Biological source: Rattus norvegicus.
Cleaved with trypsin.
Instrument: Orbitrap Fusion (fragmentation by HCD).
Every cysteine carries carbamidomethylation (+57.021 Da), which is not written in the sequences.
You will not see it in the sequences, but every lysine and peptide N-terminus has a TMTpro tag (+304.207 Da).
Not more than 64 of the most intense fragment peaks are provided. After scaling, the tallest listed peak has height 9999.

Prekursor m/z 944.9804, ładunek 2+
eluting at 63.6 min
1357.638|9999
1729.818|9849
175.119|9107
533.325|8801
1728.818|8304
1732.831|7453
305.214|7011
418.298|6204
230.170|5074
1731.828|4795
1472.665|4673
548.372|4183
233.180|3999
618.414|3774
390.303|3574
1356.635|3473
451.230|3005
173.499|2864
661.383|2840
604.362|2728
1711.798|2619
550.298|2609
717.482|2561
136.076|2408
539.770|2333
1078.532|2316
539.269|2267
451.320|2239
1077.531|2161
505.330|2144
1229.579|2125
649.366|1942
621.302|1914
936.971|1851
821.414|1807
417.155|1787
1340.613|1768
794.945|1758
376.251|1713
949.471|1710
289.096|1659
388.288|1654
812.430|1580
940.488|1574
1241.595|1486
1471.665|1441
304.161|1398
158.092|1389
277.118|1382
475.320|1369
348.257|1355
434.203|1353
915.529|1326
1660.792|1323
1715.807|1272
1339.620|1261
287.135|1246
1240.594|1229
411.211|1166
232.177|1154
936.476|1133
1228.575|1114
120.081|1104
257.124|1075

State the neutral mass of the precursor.
By the relation M = (m/z − 1.00728) × 2, M is 1887.946 Da.

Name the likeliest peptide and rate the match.
LDQCQQYVVFER
Conf.: very strong, 99%

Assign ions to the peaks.
y_1 +R (175.12) | y_2 +E (304.16) | y_3 +F (451.23) | y_4 +V (550.30) | y_5 +V (649.37) | y_6 +Y (812.43) | y_7 +Q (940.49) | y_9 +CQ (1228.58) | y_10 +Q (1356.64) | y_11 +D (1471.67) | b_1 +L (418.30) | b_2 +D (533.33) | b_3 +Q (661.38) | b_4 +C (821.41) | b_5 +Q (949.47) | b_6 +Q (1077.53) | b_7 +Y (1240.59) | y_1-NH3 (158.09) | y_2-NH3 (287.14) | y_3-NH3 (434.20) | y_10-NH3 (1339.62) | a_1 (390.30) | a_2 (505.33) | int. QCQ (417.16) | immonium F (120.08) | immonium Y (136.08) | cleaved tag (305.21) | b_6 iso1 (1078.53) | b_7 iso1 (1241.60) | y_10-NH3 iso1 (1340.61)

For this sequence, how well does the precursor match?
Using the theoretical m/z of 944.9810, one obtains an error of -0.6 ppm.

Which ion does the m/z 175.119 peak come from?
The signal at m/z 175.119 is annotated y_1: the last residue (R), charge 1+.

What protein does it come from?
Kalirin (Kalrn, P97924), residues 1099 to 1110 (shared; other genes: 1).

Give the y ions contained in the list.
y1, y2, y3, y4, y5, y6, y7, y9, y10 and y11.